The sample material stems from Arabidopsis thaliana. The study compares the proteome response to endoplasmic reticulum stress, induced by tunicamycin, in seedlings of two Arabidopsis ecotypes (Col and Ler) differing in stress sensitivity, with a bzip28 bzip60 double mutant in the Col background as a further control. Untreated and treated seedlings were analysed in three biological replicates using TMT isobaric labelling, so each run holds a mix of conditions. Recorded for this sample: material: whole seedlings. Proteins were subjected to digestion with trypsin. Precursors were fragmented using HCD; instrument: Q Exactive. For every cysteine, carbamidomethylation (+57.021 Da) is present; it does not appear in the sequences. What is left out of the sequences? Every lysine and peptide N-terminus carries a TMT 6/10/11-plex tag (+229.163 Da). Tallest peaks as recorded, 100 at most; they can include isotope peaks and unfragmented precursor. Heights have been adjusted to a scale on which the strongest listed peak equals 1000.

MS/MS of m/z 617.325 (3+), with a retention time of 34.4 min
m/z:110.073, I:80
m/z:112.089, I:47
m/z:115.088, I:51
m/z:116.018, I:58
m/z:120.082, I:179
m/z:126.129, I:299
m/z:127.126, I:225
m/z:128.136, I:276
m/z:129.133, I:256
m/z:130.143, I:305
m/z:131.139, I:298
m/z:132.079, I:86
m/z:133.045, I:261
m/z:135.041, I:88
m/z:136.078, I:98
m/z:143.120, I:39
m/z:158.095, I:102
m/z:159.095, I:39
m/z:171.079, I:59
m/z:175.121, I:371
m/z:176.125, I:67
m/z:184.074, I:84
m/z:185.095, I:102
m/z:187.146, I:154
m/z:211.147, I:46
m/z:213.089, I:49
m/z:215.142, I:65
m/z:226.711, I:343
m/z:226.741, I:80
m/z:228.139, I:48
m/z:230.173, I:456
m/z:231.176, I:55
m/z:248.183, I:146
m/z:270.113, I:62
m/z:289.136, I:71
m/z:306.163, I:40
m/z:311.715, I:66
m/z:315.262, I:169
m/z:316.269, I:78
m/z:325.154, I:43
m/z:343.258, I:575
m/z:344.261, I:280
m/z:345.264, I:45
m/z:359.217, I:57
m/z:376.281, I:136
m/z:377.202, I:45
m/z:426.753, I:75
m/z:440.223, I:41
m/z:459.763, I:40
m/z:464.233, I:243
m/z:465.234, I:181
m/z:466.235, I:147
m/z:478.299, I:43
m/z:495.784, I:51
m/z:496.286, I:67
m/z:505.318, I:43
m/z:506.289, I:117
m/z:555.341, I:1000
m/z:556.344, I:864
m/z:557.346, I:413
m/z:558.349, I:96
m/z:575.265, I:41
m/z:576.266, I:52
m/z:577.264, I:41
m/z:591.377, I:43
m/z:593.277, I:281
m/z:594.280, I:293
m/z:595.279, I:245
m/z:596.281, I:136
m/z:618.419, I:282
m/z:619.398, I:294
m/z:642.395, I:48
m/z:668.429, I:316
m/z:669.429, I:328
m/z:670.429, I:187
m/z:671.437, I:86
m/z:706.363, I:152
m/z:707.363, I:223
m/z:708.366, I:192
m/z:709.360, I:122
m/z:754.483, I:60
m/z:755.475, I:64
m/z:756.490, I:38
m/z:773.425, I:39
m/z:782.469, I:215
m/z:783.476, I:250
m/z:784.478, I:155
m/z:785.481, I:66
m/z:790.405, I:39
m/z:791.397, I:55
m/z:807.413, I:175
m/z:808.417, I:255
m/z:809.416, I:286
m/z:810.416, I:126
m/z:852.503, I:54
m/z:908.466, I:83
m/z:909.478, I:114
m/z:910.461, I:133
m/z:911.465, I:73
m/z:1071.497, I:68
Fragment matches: 112.089 -> immonium R-NH3, 126.129 -> tag reporter, 127.126 -> tag reporter, 128.136 -> tag reporter, 129.133 -> tag reporter, 130.143 -> tag reporter, 131.139 -> tag reporter, 133.045 -> immonium C(cam), 158.095 -> y1-NH3, 175.121 -> y1, 176.125 -> y1 isotope, 230.173 -> intact tag, 231.176 -> intact tag isotope, 289.136 -> y2-NH3, 306.163 -> y2, 315.262 -> a1, 316.269 -> a1 isotope, 343.258 -> b1, 344.261 -> b1 isotope, 345.264 -> b1 2nd isotope, 377.202 -> y3, 440.223 -> internal PDLN, 464.233 -> y4, 555.341 -> b3, 575.265 -> y5-H2O, 593.277 -> y5, 668.429 -> b4, 706.363 -> y6, 754.483 -> a5, 782.469 -> b5, 807.413 -> y7, 908.466 -> y8
Candidate: LPDLNCTTIESAMR
Confidence in the match: near certain, 99%
Competing matches: none in contention
Formula: C74[13C]4H133N20[15N]O26S2
Calculated mass: 1848.9277 Da
Bonds covered: 12 of 13
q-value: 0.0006
Measured neutral mass: 1848.953 Da